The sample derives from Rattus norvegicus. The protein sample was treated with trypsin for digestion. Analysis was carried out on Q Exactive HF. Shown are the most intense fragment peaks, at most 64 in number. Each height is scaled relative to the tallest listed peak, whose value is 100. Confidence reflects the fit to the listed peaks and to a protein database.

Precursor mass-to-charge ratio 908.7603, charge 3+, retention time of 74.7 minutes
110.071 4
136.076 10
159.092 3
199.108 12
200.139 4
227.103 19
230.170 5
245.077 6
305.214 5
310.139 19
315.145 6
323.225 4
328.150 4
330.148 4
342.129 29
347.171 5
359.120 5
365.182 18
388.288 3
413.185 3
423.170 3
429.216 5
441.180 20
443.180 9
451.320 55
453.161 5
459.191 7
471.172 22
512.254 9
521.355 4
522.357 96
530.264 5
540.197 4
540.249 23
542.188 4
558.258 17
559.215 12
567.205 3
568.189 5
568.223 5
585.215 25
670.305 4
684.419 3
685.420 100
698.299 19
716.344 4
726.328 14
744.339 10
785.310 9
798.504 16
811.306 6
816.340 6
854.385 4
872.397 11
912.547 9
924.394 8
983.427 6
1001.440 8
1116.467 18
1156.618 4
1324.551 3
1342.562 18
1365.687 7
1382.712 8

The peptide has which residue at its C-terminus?
Lysine, i.e. K.

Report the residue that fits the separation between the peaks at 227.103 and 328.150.
Between the peaks lies a gap of 101.047, matching threonine (T), for which the residue mass is 101.048.

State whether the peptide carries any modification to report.
Modified: yes (a TMTpro tag on K20).

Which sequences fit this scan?
EPTMVWQEDPEPEDENLYAK[TMTpro]
Estimated probability: 99%

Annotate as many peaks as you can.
{"imm(Y)": 136.076, "imm(W)": 159.092, "a2": 199.108, "b2": 227.103, "int. ED": 245.077, "cleaved tag": 305.214, "b3-H2O": 310.139, "int. WQ": 315.145, "b3": 328.150, "int. PTM": 330.148, "int. EDP": 342.129, "int. DEN": 359.120, "int. PTMV": 429.216, "b4-H2O": 441.180, "y1": 451.320, "b4": 459.191, "int. EDPE": 471.172, "y2": 522.357, "a5": 530.264, "b5-H2O": 540.249, "b5": 558.258, "int. WQED": 559.215, "int. PEPED": 568.223, "int. PEDEN": 585.215, "y3": 685.420, "int. PEDENL": 698.299, "a6": 716.344, "b6-H2O": 726.328, "b6": 744.339, "y4": 798.504, "b7-H2O": 854.385, "b7": 872.397, "y5": 912.547, "b8-H2O": 983.427, "b8": 1001.440, "b9": 1116.467, "y7": 1156.618, "b11-H2O": 1324.551, "b11": 1342.562, "y9-NH3": 1365.687, "y9": 1382.712}

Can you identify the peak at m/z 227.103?
What appears at m/z 227.103 is b2, namely the first 2 residues (EP), charge 1+.

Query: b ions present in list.
b2, b3, b4, b5, b6, b7, b8, b9 and b11.

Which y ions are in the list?
y1, y2, y3, y4, y5, y7 and y9.

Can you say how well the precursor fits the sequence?
Theoretical m/z 908.7605; mass error -0.2 ppm.